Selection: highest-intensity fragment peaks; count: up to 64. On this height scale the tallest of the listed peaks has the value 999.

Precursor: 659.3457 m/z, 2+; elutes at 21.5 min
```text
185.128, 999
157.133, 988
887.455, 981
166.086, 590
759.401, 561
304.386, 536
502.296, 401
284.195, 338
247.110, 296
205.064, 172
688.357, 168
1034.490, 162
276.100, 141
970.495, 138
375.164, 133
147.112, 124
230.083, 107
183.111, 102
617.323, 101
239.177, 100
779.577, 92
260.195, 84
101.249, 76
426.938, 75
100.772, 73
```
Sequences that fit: {"AIVM(ox)GAAADGNALK": "99%"}
Calculated monoisotopic mass: 1316.6758 Da
Precursor error: +0.8 ppm
Matched intensity: 75%
Cleavages seen: 9 of 13
From protein: Peridinin-chlorophyll a-binding protein (PCP, A0A2U8YM09)
Position in protein: 263-276
Residues the ladder does not order: A1-I2, G5-A6, G10-A12
Explained peaks: [(147.112, "y1"), (157.133, "a2"), (185.128, "b2"), (205.064, "int(M(ox)G)"), (247.110, "int(VM(ox))"), (260.195, "y2"), (276.100, "int(M(ox)GA)"), (284.195, "b3"), (502.296, "y5"), (617.323, "y6"), (688.357, "y7"), (759.401, "y8"), (887.455, "y10"), (970.495, "y11-CH4SO"), (1034.490, "y11")]

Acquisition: Source organism: Prorocentrum donghaiense. Sample details: material: cells (field phytoplankton); setting: coastal sea, dinoflagellate bloom area; extract: tryptic peptides, high-pH reversed-phase fraction. Proteins were subjected to digestion with trypsin. Instrument used: Q Exactive HF. Fragmentation used: HCD.